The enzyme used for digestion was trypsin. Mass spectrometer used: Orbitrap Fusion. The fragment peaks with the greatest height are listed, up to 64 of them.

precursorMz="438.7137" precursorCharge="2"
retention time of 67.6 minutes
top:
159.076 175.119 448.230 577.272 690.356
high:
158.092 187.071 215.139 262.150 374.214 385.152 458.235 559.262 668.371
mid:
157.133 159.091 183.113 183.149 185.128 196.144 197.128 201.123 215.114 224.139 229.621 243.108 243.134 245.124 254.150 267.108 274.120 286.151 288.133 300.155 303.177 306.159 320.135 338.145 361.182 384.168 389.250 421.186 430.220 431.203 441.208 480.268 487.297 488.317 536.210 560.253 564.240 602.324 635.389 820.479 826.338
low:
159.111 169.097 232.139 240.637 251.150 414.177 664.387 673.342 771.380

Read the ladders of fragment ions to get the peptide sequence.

Precursor record: m/z 438.7137 | charge 2+ | neutral mass 875.413 Da.

y series (read from the C-terminus; start 19.018, water plus a proton):
y1 175.119: +156.101 = R
y2 262.150: +87.031 = S
y3 448.230: +186.080 = W
y4 577.272: +129.042 = E
y5 690.356: +113.084 = L/I
What is left from the last y ion to MH+: 186.06 = a gap that fits W, or A + D, or E + G (order open)

Reading from the N-terminal end, the b series starts at a proton (1.007):
b ion 187.071: +186.064 = a gap that fits W, or A + D, or E + G (order open)
b ion 300.155: +113.084 = L/I

These singly charged ions give only part of the sequence: <186.064>LEWSR. Leu and Ile weigh the same, so both are written L.

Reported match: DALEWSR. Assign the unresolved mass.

186.064: DA, 186.064 by calculation
The peptide's calculated mass is 875.414 Da.

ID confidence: 99%
Ion assignments: 175.119 y1 | 262.150 y2 | 448.230 y3 | 577.272 y4 | 690.356 y5 | 187.071 b2 | 300.155 b3 | 158.092 y1-NH3 | 245.124 y2-NH3 | 430.220 y3-H2O | 431.203 y3-NH3 | 559.262 y4-H2O | 159.076 a2 | 157.133 internal AL-CO | 185.128 internal AL | 215.139 internal LE-CO | 243.134 internal LE | 274.120 internal WS | 159.091 imm(W)
Likely co-fragmented peptide: HEAPEFDIAAGR, 3+, precursor 438.21. Ions: 232.139 y2 | 267.108 b2 | 303.177 y3 | 338.145 b3 | 374.214 y4 | 487.297 y5 | 564.240 b5 | 602.324 y6 | 826.338 b7